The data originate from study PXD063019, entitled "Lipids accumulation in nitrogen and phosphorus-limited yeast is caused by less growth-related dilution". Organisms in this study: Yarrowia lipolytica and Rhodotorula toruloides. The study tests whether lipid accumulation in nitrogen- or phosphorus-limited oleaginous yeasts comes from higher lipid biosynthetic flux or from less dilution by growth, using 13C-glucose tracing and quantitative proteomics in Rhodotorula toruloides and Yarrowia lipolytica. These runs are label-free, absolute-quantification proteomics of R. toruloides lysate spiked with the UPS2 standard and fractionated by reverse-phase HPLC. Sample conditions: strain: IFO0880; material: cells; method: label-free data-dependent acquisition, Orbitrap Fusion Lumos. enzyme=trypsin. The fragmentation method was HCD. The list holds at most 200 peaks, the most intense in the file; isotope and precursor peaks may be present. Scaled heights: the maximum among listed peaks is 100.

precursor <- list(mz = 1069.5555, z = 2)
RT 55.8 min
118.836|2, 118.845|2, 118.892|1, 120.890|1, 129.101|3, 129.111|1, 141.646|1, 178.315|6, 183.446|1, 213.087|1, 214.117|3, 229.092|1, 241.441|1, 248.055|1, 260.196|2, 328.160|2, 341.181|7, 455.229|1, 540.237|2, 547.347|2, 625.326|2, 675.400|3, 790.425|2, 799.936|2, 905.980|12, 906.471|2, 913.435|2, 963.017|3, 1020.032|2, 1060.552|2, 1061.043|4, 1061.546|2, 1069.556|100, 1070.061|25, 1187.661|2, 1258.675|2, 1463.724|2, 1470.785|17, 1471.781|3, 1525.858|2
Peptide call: VNNPDKPDAANLVDQSSILK (prob. 99%)
Bonds covered: 11 of 19
From protein: Peptidase S9, prolyl oligopeptidase (FGENESH: predicted gene_3.39, A0A0K3CAQ3)
Position in protein: 220-239
Protein's organism: Rhodotorula toruloides
Interpreted peaks: 260.196 y2, 547.347 y5, 675.400 y6, 790.425 y7, 1187.661 y11, 1258.675 y12, 1470.785 y14, 799.936 y15^2+, 905.980 y17^2+, 963.017 y18^2+, 1020.032 y19^2+, 214.117 b2, 328.160 b3, 540.237 b5, 1463.724 b14, 129.101 y1-H2O, 1060.552 precursor-H2O^2+, 1061.043 precursor-NH3^2+, 1069.556 precursor^2+, 213.087 internal PD, 229.092 internal NN, 341.181 internal PDK, 1061.546 precursor-NH3^2+ iso1, 1070.061 precursor^2+ iso1, 1471.781 y14 iso1